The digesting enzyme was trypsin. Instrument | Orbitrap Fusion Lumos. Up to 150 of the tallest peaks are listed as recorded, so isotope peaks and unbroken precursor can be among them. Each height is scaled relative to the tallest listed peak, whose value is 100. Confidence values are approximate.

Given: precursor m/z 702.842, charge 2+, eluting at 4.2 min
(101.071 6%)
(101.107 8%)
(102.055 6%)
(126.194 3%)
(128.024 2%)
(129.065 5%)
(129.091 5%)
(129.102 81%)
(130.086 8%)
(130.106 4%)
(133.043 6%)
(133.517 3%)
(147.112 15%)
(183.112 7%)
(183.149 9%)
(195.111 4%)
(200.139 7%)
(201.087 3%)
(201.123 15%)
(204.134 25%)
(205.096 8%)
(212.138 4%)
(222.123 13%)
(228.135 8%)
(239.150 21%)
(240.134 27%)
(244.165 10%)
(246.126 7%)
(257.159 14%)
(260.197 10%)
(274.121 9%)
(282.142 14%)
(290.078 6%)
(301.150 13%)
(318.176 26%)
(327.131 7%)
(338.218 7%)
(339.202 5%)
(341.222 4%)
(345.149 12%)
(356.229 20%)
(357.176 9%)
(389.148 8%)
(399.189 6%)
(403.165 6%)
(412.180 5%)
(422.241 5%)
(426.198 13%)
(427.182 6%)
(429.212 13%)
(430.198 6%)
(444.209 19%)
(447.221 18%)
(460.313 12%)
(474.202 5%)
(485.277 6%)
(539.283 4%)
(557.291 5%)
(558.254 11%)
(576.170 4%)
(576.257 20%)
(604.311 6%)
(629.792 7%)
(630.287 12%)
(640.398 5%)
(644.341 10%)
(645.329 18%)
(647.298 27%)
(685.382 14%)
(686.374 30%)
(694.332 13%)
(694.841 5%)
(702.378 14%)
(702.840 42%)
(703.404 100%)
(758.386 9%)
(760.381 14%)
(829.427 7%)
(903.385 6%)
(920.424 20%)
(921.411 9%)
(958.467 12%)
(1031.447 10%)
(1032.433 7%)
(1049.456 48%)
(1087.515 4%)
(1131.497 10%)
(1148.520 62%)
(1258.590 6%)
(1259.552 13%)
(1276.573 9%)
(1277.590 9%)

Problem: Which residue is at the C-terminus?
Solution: Lysine (K)

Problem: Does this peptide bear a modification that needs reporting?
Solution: Yes, specifically carbamidomethylation on C5.

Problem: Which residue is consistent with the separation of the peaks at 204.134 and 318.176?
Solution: The observed gap, 114.042, agrees with the residue mass of asparagine (N), 114.043.

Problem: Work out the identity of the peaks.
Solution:
  147.112 y1
  204.134 y2
  318.176 y3
  447.221 y4
  576.257 y5
  647.298 y6
  760.381 y7
  920.424 y8
  1049.456 y9
  1148.520 y10
  1276.573 y11
  257.159 b2
  356.229 b3
  485.277 b4
  758.386 b6
  829.427 b7
  958.467 b8
  1087.515 b9
  1258.590 b11
  629.792 b11²⁺
  129.102 y1-H2O
  130.086 y1-NH3
  301.150 y3-NH3
  429.212 y4-H2O
  430.198 y4-NH3
  558.254 y5-H2O
  903.385 y8-NH3
  1031.447 y9-H2O
  1032.433 y9-NH3
  1131.497 y10-NH3
  1259.552 y11-NH3
  630.287 y11-NH3²⁺
  239.150 b2-H2O
  240.134 b2-NH3
  338.218 b3-H2O
  339.202 b3-NH3
  101.107 a1
  694.332 prec-NH3²⁺
  702.840 prec²⁺
  200.139 int. QV-CO
  201.087 int. AE
  228.135 int. QV
  246.126 int. C(+57.02)L-CO
  274.121 int. C(+57.02)L
  290.078 int. EC(+57.02)
  357.176 int. QVE
  389.148 int. VEC(+57.02)
  403.165 int. EC(+57.02)L
  474.202 int. EC(+57.02)LA
  101.071 immonium Q
  102.055 immonium E
  133.043 immonium C(cam)
  130.106 y1-H2O iso1

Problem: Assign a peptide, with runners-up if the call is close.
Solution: KQVEC(+57.02)LAEENGK (prob. 99%)